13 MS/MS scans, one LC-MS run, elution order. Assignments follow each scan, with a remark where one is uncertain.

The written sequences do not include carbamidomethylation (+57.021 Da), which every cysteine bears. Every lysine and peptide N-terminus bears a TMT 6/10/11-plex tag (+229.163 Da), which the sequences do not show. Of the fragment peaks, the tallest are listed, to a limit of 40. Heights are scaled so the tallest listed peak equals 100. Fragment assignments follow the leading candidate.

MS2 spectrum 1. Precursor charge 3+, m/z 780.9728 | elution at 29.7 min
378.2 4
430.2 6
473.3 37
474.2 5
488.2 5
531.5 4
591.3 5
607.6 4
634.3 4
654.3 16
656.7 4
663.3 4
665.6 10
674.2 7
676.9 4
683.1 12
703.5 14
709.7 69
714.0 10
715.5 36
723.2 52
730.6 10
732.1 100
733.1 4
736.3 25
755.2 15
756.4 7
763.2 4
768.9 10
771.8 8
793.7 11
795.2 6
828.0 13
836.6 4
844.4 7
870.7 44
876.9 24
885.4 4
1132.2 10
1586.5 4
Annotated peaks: y2 (473.3), y3 (654.3), y4 (755.2), b12-H2O++ (703.5), b13++ (793.7), b9-H2O (1132.2), y4 13C (756.4), b14++ (844.4), b14-H3PO4++ (795.2), y6++ (488.2), b10-H3PO4++ (591.3), y2 13C (474.2), b8-H3PO4 (885.4), b12-H3PO4++ (663.3), y4++ (378.2), b13 (1586.5)
Ranking:
- GADNDGS(+79.97)GS(+79.97)ESGYTT(+79.97)PK (0.70)

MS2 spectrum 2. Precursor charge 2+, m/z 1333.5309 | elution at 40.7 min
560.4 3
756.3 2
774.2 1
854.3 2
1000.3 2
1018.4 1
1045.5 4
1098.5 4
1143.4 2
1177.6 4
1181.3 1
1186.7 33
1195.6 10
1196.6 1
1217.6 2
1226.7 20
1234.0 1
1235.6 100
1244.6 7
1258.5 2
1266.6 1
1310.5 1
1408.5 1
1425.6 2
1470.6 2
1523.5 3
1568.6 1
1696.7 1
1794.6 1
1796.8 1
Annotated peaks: b7 (1098.5), y8-H3PO4 (1045.5), b10 (1523.5), y3 (560.4), b5 (854.3), y8 (1143.4), y11-H3PO4 (1470.6), b10-H3PO4 (1425.6), b7-H3PO4 (1000.3), b5-H3PO4 (756.3), b9-H3PO4 (1310.5), b8-H3PO4 (1181.3), b9 (1408.5)
Ranking:
- GRES(+79.97)DEDT(+79.97)EDAS(+79.97)ETDLAK (0.55)
- GRES(+79.97)DEDT(+79.97)EDASET(+79.97)DLAK (0.25)
Source protein: Sin3 histone deacetylase corepressor complex component SDS3 (SUDS3, Q9H7L9)
Protein's organism: Homo sapiens

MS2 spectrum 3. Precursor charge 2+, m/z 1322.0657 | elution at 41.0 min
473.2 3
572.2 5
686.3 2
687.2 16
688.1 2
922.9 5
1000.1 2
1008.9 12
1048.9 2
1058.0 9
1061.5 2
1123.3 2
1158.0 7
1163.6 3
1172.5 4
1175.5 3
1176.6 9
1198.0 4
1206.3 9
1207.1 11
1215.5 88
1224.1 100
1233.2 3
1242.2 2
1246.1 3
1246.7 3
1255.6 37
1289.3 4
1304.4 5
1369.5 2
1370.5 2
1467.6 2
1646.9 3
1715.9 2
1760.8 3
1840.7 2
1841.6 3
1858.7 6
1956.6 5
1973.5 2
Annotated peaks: b4 (687.2), b15-H3PO4++ (1008.9), b18-H3PO4++ (1207.1), b9 (1176.6), b15++ (1058.0), y15-H3PO4 (1858.7), b13-H3PO4++ (922.9), b3 (572.2), y15 (1956.6), b10 (1289.3), b17-H3PO4++ (1163.6), b2 (473.2), b11 (1646.9), b8 (1061.5), b4 13C (688.1), y10-H3PO4 (1369.5), b12-H3PO4 (1715.9), y10-H3PO4 13C (1370.5)
Ranking:
- NEVN(+0.98)GTSEDIKS(+79.97)EGDT(+79.97)QSN (0.90)
Theoretical neutral mass: 2642.1039 Da
Intensity explained: 26%
Bonds covered: 8 of 18
Source protein: Luc7-like protein 3 (LUC7L3, O95232)
Protein's organism: Homo sapiens

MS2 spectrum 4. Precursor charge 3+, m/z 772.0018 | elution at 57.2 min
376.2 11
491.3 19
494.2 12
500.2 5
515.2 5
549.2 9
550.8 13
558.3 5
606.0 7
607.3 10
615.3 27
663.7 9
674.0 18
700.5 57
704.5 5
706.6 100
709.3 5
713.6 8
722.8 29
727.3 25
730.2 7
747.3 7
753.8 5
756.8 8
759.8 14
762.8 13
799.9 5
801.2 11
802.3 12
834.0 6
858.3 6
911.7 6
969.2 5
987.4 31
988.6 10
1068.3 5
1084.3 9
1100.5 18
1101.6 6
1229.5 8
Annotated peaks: b8 (987.4), b10++ (615.3), y2 (491.3), b9 (1100.5), b9++ (550.8), y5 (802.3), b8++ (494.2), y1 (376.2), y8++ (607.3), b8 13C (988.6), y9++ (663.7), y7 (1084.3), b10 (1229.5), b12-H2O++ (747.3), b5 (730.2), b7 (858.3), b15++ (911.7), b9 13C (1101.6), b13++ (799.9), b3 (515.2), y8-H3PO4++ (558.3), b16++ (969.2)
Ranking:
- DGLTNAGELES(+79.97)DSGS(+79.97)DK picked at isotope +1 (0.80)
- DGLTNAGELES(+79.97)DS(+79.97)GSDK picked at isotope +1 (0.10)
- DGLTNAGELESDS(+79.97)GS(+79.97)DK picked at isotope +1 (0.05)
Source protein: Polycomb complex protein BMI-1 (BMI1, P35226)
Protein's organism: Homo sapiens

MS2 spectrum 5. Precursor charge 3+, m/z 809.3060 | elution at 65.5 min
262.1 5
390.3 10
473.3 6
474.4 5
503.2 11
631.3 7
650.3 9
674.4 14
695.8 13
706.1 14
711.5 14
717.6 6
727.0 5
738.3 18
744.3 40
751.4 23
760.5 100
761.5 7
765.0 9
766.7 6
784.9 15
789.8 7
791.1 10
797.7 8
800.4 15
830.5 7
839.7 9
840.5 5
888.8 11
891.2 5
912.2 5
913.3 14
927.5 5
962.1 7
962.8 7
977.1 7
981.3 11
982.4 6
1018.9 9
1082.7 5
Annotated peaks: b10-H3PO4++ (674.4), b14-H3PO4++ (913.3), y8 (981.3), b13++ (888.8), y4 (503.2), y6++ or y3 (390.3), b4 (791.1), y5 (650.3), b13-H3PO4++ (839.7), b15++ (1018.9), b6 (977.1), y13++ (789.8), y8 13C (982.4), b11++ (766.7), b11-H3PO4++ (717.6), y2 (262.1), b16++ (1082.7)
Ranking:
- INS(+79.97)S(+79.97)GES(+79.97)GDESDEFLQSR (0.55)
- INS(+79.97)S(+79.97)GESGDES(+79.97)DEFLQSR (0.10)
- INS(+79.97)SGES(+79.97)GDES(+79.97)DEFLQSR (0.05)
- INSS(+79.97)GES(+79.97)GDES(+79.97)DEFLQSR (0.05)

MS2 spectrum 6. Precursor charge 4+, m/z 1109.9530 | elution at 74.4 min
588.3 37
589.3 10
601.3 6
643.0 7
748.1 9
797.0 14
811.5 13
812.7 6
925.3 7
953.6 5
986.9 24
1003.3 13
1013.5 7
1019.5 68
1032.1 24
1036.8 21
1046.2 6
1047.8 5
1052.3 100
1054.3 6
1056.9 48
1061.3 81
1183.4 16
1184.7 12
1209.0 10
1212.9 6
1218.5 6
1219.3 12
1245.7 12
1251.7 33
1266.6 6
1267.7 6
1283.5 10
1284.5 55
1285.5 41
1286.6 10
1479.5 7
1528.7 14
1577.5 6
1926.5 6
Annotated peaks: no ion series assigned
Ranking: none found

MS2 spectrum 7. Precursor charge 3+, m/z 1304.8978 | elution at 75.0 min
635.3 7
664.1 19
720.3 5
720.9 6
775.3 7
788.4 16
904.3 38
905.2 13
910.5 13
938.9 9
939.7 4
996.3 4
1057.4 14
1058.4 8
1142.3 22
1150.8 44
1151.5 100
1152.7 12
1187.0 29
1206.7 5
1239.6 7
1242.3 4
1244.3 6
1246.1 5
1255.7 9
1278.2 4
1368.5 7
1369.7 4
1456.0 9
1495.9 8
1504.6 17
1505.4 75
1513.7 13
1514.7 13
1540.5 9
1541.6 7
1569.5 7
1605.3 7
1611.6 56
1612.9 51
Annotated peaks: y21++ (1151.5), b30++ (1505.4), b15 (1611.6), b8 (904.3), y22++ (1187.0), y21-H2O++ or y21-NH3++ (1142.3), y11++ or b13-H3PO4++ (664.1), y28++ (1504.6), y5 (788.4), y8 (1057.4), b31-H3PO4++ or b15-H3PO4 (1513.7), b8 13C (905.2), y16++ (910.5), b14 (1540.5), y17++ (938.9), y27++ or b30-H3PO4++ (1456.0), y8 13C (1058.4), y29++ (1569.5), b12 (1368.5), b7 (775.3), y10++ (635.3), b14 13C (1541.6), y12++ (720.3), y18++ (996.3), b12 13C (1369.7)
Ranking:
- GGGGDMAEPS(+79.97)EAGDAPPDDGPPGELGPDGPDGPEEK picked at isotope +1 (0.90)
Theoretical neutral mass: 3910.6770 Da
Intensity explained: 73%
Bonds covered: 13 of 35
Source protein: U1 small nuclear ribonucleoprotein 70 kDa (SNRNP70, P08621)
Protein's organism: Homo sapiens

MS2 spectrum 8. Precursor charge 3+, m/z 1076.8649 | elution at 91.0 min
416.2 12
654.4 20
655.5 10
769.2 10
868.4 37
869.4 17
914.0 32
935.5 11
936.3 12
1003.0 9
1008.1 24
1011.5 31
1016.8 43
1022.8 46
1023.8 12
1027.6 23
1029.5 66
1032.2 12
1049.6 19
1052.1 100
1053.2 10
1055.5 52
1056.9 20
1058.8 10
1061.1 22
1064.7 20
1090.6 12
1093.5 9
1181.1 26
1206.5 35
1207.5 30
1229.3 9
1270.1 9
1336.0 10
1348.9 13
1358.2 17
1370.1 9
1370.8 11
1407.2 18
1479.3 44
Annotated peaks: b18++ (1022.8), b6 (868.4), b9 (1206.5), y18++ (1011.5), b9 13C (1207.5), y5 (654.4), b6 13C (869.4), y25++ (1358.2), y7 (936.3), b1 (416.2), b5 (769.2), b23++ (1336.0), y5 13C (655.5), b8 (1093.5)
Ranking:
- WPQGAVPQLPPSAPATSEM(+15.99)TTT(+79.97)PERPR picked at isotope +1 (0.40)
- WPQGAVPQLPPSAPATS(+79.97)EM(+15.99)TTTPERPR picked at isotope +1 (0.15)
- WPQGAVPQLPPS(+79.97)APATSEM(+15.99)TTTPERPR picked at isotope +1 (0.10)
- WPQGAVPQLPPSAPATSEM(+15.99)T(+79.97)TTPERPR picked at isotope +1 (0.05)

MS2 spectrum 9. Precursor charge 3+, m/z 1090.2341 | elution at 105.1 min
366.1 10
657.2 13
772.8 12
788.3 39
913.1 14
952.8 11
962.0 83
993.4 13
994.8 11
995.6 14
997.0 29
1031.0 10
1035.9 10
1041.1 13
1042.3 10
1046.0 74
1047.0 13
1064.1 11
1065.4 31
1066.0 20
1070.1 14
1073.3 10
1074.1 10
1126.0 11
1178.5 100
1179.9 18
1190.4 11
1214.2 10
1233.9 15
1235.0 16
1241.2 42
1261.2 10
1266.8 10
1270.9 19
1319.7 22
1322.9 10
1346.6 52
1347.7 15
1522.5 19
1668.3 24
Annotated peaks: b10 (1178.5), y19++ (962.0), y21++ (1046.0), b12 (1346.6), y25++ (1241.2), b6 (788.3), y21-H3PO4++ (997.0), b12 13C (1347.7), y19-H3PO4++ or y18++ (913.1)
Ranking:
- LGSAETPPPVPAPGSPVSGSS(+79.97)PFATQVGVIR (0.35)
- LGSAETPPPVPAPGS(+79.97)PVSGSSPFATQVGVIR (0.15)
- LGSAETPPPVPAPGSPVSGS(+79.97)SPFATQVGVIR (0.05)

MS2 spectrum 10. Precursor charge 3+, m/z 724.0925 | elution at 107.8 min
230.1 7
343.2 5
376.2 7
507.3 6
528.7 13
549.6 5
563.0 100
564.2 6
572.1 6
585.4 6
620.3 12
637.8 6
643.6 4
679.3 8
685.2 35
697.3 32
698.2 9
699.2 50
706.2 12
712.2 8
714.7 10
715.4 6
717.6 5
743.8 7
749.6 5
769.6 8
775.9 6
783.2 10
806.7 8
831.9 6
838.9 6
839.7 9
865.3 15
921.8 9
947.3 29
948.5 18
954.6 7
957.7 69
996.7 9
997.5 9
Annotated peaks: b6-H3PO4++ (563.0), y6 (947.3), y6 13C (948.5), y11-H3PO4++ (865.3), b5++ (528.7), y3 (620.3), b10-H3PO4++ (783.2), y9-H3PO4++ (743.8), y1 (376.2), b10++ (831.9), y10+++ (572.1), y2 (507.3), b3 (585.4), b1 (343.2)
Ranking:
- LLELKS(+79.97)PTELMK picked at isotope +1 (0.90)
Theoretical neutral mass: 2168.2500 Da
Intensity explained: 41%
Bonds covered: 8 of 11
Source protein: Centrosome-associated protein 350 (CEP350, Q5VT06)
Protein's organism: Homo sapiens

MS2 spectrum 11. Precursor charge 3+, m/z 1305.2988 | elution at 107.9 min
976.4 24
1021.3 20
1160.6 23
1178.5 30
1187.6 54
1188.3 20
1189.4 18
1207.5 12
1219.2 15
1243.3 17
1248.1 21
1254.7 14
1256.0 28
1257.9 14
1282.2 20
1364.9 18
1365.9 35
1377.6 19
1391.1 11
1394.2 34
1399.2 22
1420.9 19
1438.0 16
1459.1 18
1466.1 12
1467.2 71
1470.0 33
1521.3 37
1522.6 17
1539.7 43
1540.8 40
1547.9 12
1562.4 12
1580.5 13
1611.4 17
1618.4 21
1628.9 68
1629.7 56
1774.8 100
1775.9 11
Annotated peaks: y22++ (1187.6), b14 (1539.7), b14 13C (1540.8), b8 (976.4), b10 (1160.6), b24-H2O++ (1282.2), y9 (1021.3), y26++ (1377.6), y27++ (1420.9), y14 (1580.5)
Ranking:
- GGATPLSYPSPGPQPPGPSWTATFDPVPTDAPTS(+79.97)PR picked at isotope +1 (0.40)
- GGATPLSYPSPGPQPPGPSWTATFDPVPT(+79.97)DAPTSPR picked at isotope +1 (0.05)
- GGATPLSYPSPGPQPPGPSWTATFDPVPTDAPT(+79.97)SPR picked at isotope +1 (0.05)

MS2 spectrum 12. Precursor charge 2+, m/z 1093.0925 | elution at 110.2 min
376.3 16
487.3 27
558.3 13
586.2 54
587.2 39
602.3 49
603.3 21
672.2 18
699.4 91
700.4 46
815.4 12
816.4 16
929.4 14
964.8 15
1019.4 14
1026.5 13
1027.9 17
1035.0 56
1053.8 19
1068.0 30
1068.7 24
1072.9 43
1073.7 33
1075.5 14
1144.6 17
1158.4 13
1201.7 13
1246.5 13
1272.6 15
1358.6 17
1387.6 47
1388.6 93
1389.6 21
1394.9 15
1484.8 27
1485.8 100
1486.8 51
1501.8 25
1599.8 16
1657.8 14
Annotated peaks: y11 (1485.8), y10 (1388.6), b5 (699.4), b4 (586.2), y11 13C (1486.8), y3 (602.3), y11-H3PO4 (1387.6), b5 13C (700.4), b13-H3PO4 (1484.8), b3 (487.3), y10 13C (1389.6), y3 13C (603.3), b11 (1358.6), y1 (376.3), y13-H3PO4 (1599.8), y7-H3PO4 (929.4), b8-H2O (1026.5), a4 (558.3), y6-H3PO4 (815.4)
Ranking:
- SLGVLPFTLNSGS(+79.97)PEK picked at isotope +1 (0.90)
- SLGVLPFTLN(+0.98)SGS(+79.97)PEK (0.05)
Theoretical neutral mass: 2183.1645 Da
Intensity explained: 61%
Bonds covered: 7 of 15
Source protein: Condensin-2 complex subunit D3 (NCAPD3, P42695)
Protein's organism: Homo sapiens

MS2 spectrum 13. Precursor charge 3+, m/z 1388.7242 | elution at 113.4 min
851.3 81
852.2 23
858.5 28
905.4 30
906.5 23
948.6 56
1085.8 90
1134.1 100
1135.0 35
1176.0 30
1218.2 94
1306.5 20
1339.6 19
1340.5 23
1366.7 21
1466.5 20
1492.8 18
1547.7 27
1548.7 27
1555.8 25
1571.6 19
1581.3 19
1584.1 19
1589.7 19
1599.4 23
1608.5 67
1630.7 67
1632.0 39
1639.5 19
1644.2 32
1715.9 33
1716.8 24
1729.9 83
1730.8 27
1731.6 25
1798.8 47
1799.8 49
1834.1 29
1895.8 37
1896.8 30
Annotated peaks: y20++ (1134.1), y19++ (1085.8), b14 (1729.9), y7 (851.3), b13 (1630.7), b15-H3PO4 13C (1799.8), b15-H3PO4 (1798.8), b16-H3PO4 (1895.8), y15 (1715.9), b6 (905.4), b20-H3PO4++ (1176.0), y15++ (858.5), y13 (1547.7), b14 13C (1730.8), y13 13C (1548.7), y15 13C (1716.8), y7 13C (852.2), b6 13C (906.5), y24++ (1366.7), y26++ (1466.5), y28++ (1581.3)
Ranking:
- SQLSFLPTEAQAQVS(+79.97)PPPPYPAPQELTQPLLQQPR picked at isotope +1 (0.75)

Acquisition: The sample was prepared from Homo sapiens. Conditions of this sample: strain: HEK293T; material: cells; extract: phosphopeptide enrichment (Fe-NTA); fraction: 1. The digesting enzyme was trypsin. The measurements used Orbitrap Fusion Lumos as the mass spectrometer and CID for fragmentation. Low-resolution MS/MS; allow 0.5 m/z on fragment masses.